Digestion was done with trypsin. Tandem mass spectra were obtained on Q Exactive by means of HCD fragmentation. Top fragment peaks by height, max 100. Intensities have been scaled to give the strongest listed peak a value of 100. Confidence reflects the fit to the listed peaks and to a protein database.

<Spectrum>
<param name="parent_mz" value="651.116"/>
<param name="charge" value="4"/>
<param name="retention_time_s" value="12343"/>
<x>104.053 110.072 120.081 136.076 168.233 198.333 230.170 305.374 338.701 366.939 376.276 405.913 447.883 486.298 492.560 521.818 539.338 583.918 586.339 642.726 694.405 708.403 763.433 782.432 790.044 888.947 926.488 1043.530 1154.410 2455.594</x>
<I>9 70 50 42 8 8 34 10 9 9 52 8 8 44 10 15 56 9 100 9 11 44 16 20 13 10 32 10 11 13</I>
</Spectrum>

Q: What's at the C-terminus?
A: Lysine [K].

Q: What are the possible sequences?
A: [TMT6plex]-TK[TMT6plex]PADAEMLFIYSHYK[TMT6plex] (prob. 99%)

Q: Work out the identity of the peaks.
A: {"104.053": "immonium M", "110.072": "immonium H", "120.081": "immonium F", "136.076": "immonium Y", "230.170": "tag ion", "338.701": "y(3)^2", "376.276": "y(1)", "486.298": "b(5)^2", "521.818": "b(6)^2", "539.338": "y(2)", "586.339": "b(7)^2", "708.403": "b(9)^2", "763.433": "y(4)", "926.488": "y(5)"}

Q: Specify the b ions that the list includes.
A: b5, b6, b7 and b9.